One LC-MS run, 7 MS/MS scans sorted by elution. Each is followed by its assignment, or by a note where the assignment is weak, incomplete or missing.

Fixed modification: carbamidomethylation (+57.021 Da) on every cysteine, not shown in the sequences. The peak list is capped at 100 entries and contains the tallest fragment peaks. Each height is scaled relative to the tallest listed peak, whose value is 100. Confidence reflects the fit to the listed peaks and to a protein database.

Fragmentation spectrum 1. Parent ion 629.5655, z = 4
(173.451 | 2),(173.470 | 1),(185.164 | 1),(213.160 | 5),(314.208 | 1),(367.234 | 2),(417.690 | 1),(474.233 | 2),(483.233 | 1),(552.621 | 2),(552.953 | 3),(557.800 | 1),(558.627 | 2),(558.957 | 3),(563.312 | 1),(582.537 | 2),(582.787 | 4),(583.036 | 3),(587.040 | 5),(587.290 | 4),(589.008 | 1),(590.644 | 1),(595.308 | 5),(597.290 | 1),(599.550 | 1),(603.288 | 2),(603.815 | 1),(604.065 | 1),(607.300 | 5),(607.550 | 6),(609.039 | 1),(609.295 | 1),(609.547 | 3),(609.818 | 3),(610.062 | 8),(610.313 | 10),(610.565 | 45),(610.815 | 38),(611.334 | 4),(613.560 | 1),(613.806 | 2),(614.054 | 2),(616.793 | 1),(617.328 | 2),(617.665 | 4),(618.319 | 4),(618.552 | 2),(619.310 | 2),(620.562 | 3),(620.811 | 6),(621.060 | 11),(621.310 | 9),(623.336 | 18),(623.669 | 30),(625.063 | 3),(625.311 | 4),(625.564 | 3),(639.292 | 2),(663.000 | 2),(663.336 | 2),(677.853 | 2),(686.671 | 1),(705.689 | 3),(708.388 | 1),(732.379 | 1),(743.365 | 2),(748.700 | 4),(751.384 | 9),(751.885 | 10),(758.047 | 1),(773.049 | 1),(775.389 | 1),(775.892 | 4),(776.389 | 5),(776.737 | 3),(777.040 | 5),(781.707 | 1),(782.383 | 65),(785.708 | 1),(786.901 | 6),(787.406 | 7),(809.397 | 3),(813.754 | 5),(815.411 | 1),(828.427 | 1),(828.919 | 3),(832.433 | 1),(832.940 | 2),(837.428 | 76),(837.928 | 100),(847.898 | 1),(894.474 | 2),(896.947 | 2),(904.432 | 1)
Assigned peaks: 595.308: y5, 708.388: y6 +L, 732.379: y12^2, 775.892: y13^2 +S, 832.433: y14^2 +L, 896.947: y15^2 +E, 663.000: y17^3 +GH, 705.689: y18^3 +Q, 748.700: y19^3 +E, 782.383: y20^3 +T, 587.040: y20^4, 815.411: y21^3 +V, 483.233: b9^2, 847.898: b15^2, 904.432: b16^2 +L, 603.288: b16^3, 417.690: b8-H2O^2, 474.233: b9-H2O^2, 639.292: b12-H2O^2, 625.063: precursor-H2O^4, 625.311: precursor-NH3^4, 587.290: y20^4 M+1, 625.564: precursor-NH3^4 M+1, 663.336: y17^3 M+1, 776.389: y13^2 M+1, 832.940: y14^2 M+1
Best match: AVTEQGHELSNEERNLLS[+27.9949]VAYK - 85%

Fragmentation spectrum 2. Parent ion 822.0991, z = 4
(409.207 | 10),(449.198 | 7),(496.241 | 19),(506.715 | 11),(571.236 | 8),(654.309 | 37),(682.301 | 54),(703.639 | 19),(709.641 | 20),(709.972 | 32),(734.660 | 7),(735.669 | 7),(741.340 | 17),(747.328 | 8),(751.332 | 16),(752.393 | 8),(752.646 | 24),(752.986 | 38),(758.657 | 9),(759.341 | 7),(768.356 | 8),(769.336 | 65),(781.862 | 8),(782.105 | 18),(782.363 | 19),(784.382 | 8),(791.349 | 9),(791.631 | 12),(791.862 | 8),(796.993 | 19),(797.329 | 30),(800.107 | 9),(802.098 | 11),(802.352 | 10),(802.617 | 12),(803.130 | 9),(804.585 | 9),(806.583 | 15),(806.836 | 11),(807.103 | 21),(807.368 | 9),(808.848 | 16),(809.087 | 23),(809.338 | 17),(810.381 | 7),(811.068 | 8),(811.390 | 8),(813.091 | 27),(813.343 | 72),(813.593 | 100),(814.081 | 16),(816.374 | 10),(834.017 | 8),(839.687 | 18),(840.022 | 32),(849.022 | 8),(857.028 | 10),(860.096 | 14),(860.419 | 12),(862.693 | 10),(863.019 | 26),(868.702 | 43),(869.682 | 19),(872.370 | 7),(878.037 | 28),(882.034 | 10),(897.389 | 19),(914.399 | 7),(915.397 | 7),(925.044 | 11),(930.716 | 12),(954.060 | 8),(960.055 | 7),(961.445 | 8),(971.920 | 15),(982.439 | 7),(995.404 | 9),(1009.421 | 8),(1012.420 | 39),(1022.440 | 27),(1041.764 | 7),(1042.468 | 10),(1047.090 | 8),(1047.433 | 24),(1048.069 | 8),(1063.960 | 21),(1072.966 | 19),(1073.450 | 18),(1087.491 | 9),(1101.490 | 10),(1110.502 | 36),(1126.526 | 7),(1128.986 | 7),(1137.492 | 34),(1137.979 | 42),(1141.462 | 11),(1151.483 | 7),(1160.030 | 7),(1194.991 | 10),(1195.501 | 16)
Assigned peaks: 409.207: y3 +FDK, 496.241: y4 +S, 682.301: y6 +GT[+27.9949], 769.336: y7 +S, 897.389: y8 +Q, 449.198: y8^2, 1012.420: y9 +D, 506.715: y9^2, 1141.462: y10 +E, 571.236: y10^2, 914.399: b15^2, 971.920: b16^2 +D, 1022.440: b17^2 +T, 1072.966: b18^2 +T, 1137.492: b19^2 +E, 758.657: b19^3, 1194.991: b20^2 +D, 796.993: b20^3, 839.687: b21^3 +Q, 868.702: b22^3 +S, 930.716: b24^3 +GT[+27.9949], 1047.090: b27^3 +SFD, 751.332: y7-H2O, 995.404: y9-NH3, 1063.960: b18-H2O^2, 1128.986: b19-NH3^2, 797.329: b20^3 M+1, 840.022: b21^3 M+1, 1047.433: b27^3 M+1, 1195.501: b20^2 M+1
Best match: MTVAHM[+15.9949]WFDNQIHEADTTEDQSGT[+27.9949]SFDK - 25%; or M[+15.9949]TVAHMWFDNQIHEADTTEDQS[+27.9949]GTSFDK - 10%
The doubt is over which residue is modified.

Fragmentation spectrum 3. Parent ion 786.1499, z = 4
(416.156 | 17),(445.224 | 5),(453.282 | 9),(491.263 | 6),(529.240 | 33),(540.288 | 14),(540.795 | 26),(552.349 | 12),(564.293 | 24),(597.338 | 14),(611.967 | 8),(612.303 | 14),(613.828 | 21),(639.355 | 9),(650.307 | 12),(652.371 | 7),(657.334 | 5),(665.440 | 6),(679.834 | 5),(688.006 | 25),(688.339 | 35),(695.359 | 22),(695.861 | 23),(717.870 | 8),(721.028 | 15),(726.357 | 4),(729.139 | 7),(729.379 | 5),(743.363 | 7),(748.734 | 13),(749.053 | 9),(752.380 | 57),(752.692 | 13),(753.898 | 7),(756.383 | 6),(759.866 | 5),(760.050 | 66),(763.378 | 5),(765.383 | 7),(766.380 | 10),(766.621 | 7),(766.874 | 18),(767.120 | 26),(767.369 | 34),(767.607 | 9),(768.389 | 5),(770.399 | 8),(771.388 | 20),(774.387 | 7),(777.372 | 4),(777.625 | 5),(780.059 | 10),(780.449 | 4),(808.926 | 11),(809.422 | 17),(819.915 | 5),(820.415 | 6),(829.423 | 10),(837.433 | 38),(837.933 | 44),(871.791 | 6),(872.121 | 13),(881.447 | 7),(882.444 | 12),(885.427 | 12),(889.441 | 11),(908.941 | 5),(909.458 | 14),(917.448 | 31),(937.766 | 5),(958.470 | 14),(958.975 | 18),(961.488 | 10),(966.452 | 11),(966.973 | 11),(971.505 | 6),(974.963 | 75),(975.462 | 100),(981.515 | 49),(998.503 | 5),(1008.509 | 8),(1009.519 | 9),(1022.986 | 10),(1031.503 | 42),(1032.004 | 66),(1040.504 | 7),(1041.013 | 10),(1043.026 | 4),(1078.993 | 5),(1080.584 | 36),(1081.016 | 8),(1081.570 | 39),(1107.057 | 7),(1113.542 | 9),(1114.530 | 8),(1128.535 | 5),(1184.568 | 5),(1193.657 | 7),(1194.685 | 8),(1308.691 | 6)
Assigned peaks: 564.293: y10^2, 613.828: y11^2 +V, 695.359: y12^2 +Y, 752.380: y13^2 +N, 808.926: y14^2 +I, 837.433: y15^2 +G, 917.448: y16^2 +C, 611.967: y16^3, 974.963: y17^2 +D, 650.307: y17^3, 1031.503: y18^2 +I, 688.006: y18^3, 721.028: y19^3 +V, 871.791: y24^3, 971.505: y26^3 +WI, 416.156: b3 +[+43.0058]-GEW, 529.240: b4 +I, 657.334: b5 +K, 882.444: b8 +PGA, 981.515: b9 +V, 491.263: b9^2, 1080.584: b10 +V, 540.795: b10^2, 1193.657: b11 +I, 597.338: b11^2, 1308.691: b12 +D, 763.378: b14^2 +CG, 819.915: b15^2 +I, 958.470: b17^2 +NY, 908.941: y16-NH3^2, 966.452: y17-NH3^2, 1022.986: y18-NH3^2, 726.357: b13-NH3^2, 612.303: y16^3 M+1, 688.339: y18^3 M+1, 695.861: y12^2 M+1, 809.422: y14^2 M+1, 820.415: b15^2 M+1, 837.933: y15^2 M+1, 872.121: y24^3 M+1, 958.975: b17^2 M+1, 975.462: y17^2 M+1, 1032.004: y18^2 M+1
Best match: [+43.0058]-GEWIKPGAVVIDCGINYVPDDTKPNGRK - 25%

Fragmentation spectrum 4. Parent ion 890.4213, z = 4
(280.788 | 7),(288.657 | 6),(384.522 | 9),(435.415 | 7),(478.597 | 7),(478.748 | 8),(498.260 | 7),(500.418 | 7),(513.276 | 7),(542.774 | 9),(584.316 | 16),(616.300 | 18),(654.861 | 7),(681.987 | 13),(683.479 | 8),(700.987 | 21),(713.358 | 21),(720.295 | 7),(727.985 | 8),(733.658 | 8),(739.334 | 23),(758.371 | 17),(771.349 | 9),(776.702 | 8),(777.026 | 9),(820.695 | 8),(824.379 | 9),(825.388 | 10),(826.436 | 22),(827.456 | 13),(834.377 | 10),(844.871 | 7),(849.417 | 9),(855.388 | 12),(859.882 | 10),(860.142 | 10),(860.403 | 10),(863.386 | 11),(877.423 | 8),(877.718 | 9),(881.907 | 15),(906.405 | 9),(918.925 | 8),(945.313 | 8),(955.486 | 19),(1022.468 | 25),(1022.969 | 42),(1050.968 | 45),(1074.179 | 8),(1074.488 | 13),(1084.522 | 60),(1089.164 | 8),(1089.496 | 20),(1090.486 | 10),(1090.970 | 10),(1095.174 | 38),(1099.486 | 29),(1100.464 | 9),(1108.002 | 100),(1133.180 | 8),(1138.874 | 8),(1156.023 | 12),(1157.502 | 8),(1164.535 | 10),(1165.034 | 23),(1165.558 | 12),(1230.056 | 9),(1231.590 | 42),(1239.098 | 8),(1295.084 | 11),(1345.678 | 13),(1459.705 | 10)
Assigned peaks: 824.379: y13^2, 859.882: y14^2 +A, 1022.468: y17^2 +PNN, 681.987: y17^3, 1050.968: y18^2 +G, 700.987: y18^3, 1108.002: y19^2 +N, 1164.535: y20^2 +I, 776.702: y20^3, 513.276: b4, 584.316: b5 +A, 713.358: b6 +E, 826.436: b7 +L, 955.486: b8 +E, 1084.522: b9 +E, 542.774: b9^2, 1231.590: b10 +F, 616.300: b10^2, 758.371: b13^2 +ING, 1095.174: b28^3, 1099.486: y19-NH3^2, 1156.023: y20-NH3^2, 1022.969: y17^2 M+1, 1165.034: y20^2 M+1
Best match: T[+27.9949]NRLAELEEFINGPNNAHIQQVGDRCYDEK - 35%

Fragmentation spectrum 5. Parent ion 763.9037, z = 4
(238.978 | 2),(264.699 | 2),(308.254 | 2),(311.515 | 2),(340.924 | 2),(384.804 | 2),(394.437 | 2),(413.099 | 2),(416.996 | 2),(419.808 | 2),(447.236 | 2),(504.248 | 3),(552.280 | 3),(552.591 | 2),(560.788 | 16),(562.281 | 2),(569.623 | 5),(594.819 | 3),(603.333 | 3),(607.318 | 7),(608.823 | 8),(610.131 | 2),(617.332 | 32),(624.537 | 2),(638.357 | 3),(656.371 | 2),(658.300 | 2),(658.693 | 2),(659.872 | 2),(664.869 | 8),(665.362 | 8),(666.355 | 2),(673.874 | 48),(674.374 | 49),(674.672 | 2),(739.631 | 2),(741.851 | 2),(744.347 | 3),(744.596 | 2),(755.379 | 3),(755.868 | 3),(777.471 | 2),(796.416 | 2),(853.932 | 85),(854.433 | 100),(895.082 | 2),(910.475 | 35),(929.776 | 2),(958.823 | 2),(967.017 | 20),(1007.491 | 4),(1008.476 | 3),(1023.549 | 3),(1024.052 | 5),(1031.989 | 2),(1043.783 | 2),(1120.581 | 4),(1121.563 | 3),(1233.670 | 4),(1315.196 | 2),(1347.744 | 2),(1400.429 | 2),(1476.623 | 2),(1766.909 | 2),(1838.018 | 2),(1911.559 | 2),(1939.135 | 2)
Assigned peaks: 755.868: y15^2, 853.932: y17^2 +PV, 569.623: y17^3, 910.475: y18^2 +L, 607.318: y18^3, 967.017: y19^2 +I, 1023.549: y20^2 +L, 1007.491: b10, 504.248: b10^2, 1120.581: b11 +L, 560.788: b11^2, 617.332: b12^2 +I, 673.874: b13^2 +L, 552.280: b11-NH3^2, 608.823: b12-NH3^2, 664.869: b13-H2O^2, 665.362: b13-NH3^2, 674.374: b13^2 M+1, 854.433: y17^2 M+1, 1024.052: y20^2 M+1
Best match: HIAQLAGNSDLILPVPAFNVINGGS[+27.9949]HAGNK - 30%

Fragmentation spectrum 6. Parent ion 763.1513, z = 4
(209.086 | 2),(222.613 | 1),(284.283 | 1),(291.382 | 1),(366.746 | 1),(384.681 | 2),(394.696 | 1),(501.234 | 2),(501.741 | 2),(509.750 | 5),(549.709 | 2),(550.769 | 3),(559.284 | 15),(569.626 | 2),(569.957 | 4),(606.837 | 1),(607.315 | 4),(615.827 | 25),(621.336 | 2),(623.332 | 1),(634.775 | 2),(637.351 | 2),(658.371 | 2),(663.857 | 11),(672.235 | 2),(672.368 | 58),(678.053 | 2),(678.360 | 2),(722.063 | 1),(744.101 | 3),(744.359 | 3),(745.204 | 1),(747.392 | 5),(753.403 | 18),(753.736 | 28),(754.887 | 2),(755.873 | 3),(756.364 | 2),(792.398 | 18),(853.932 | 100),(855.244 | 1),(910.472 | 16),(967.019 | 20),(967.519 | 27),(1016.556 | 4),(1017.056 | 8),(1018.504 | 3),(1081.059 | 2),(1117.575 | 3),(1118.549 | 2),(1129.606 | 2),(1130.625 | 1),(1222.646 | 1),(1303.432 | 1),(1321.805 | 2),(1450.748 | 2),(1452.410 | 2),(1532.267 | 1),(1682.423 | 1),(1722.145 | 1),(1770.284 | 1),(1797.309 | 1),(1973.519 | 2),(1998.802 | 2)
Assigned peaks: 755.873: y15^2, 853.932: y17^2 +PV, 569.626: y17^3, 910.472: y18^2 +L, 607.315: y18^3, 967.019: y19^2 +I, 1016.556: y20^2 +V, 1081.059: y21^2 +E, 1129.606: y22^2 +P, 753.403: y22^3, 621.336: b6, 678.360: b7 +G, 792.398: b8 +N, 1018.504: b10 +PE, 509.750: b10^2, 1117.575: b11 +V, 559.284: b11^2, 615.827: b12^2 +I, 672.368: b13^2 +L, 501.234: b10-NH3^2, 550.769: b11-NH3^2, 663.857: b13-NH3^2, 501.741: b10-NH3^2 M+1, 569.957: y17^3 M+1, 753.736: y22^3 M+1, 967.519: y19^2 M+1, 1017.056: y20^2 M+1
Best match: HIADLAGNPEVILPVPAFNVINGGS[+27.9949]HAGNK - 30%

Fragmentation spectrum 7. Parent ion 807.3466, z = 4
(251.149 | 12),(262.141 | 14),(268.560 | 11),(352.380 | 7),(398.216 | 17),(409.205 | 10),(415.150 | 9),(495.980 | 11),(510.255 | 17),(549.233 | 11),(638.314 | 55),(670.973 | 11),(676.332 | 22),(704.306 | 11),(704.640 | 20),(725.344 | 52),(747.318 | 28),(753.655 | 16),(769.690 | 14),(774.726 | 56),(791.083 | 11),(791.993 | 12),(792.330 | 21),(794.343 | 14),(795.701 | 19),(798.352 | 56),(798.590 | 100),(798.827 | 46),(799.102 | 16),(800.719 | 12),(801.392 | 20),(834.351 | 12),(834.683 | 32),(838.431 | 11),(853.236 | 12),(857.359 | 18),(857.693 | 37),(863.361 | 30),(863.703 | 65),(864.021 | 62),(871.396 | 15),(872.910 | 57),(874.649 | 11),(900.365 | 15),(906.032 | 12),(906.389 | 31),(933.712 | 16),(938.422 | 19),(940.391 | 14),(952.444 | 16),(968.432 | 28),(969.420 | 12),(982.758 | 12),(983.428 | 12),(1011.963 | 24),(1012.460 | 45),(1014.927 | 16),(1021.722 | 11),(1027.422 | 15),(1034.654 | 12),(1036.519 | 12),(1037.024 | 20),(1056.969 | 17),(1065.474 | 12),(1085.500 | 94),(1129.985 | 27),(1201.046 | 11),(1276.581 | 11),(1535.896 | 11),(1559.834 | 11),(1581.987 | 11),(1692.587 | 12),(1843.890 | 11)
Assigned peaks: 262.141: y2 +DK, 409.205: y3 +F, 510.255: y4 +T, 638.314: y6 +GA, 725.344: y7 +S, 968.432: y9 +DQ, 549.233: y10^2 +E, 1014.927: b17^2, 1065.474: b18^2 +T, 1129.985: b19^2 +E, 753.655: b19^3, 791.993: b20^3 +D, 834.683: b21^3 +Q, 863.703: b22^3 +S, 906.389: b24^3 +GA, 1027.422: b27^3 +TFD, 798.827: y15-H2O^2, 798.352: b13-NH3^2, 792.330: b20^3 M+1
Best match: MTVAHMWFDN[+0.9840]QIHEADTTEDQSGATFDK - 60%; or MTVAHMWFDNQ[+0.9840]IHEADTTEDQSGATFDK - 10%
The doubt is over which residue is modified.

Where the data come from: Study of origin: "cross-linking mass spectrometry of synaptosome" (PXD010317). The sample originates from Mus musculus. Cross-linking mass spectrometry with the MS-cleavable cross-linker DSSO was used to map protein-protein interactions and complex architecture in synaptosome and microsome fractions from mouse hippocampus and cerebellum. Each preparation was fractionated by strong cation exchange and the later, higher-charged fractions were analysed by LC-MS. Recorded for this sample: run type: fraction series; strain: C57BL/6; material: hippocampus; extract: synaptosome fraction; treatment: DSSO cross-linking; fraction: SCX fraction 17. Protease for the digest: trypsin. MS/MS on LTQ Orbitrap Elite, fragmentation by CID.